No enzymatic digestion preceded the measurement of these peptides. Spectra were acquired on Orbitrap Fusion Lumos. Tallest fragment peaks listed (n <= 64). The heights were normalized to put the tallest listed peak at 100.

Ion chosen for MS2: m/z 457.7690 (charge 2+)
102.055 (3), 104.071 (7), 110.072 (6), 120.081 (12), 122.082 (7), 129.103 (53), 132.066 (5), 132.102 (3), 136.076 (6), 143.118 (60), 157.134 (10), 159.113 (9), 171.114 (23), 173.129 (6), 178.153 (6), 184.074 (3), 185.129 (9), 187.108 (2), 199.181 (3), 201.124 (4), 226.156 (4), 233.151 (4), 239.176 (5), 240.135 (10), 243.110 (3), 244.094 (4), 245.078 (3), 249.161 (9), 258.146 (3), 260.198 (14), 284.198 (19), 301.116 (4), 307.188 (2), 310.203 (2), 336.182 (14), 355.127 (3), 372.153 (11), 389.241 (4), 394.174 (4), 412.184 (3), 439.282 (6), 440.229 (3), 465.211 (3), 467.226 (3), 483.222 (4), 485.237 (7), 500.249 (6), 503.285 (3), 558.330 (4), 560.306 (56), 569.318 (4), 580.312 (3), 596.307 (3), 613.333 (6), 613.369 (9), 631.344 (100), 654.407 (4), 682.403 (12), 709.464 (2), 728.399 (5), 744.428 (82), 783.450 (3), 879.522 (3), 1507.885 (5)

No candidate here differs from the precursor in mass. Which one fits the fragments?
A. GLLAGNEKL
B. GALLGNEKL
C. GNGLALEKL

The answer is A, GLLAGNEKL.

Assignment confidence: high
Fragment assignments:
y6	631.34
y7	744.43
a2	143.12
y5	560.31
b2	171.11
b3	284.20
y2	260.20
AGNE internal	372.15
LA-CO internal	157.13
EK-H2O internal	240.14
LA internal	185.13
y6-H2O	613.33
y3	389.24
GNE internal	301.12
NE internal	244.09
y1	132.10
EK internal	258.15
AGN internal	243.11
Imm-E	102.06
y4	503.29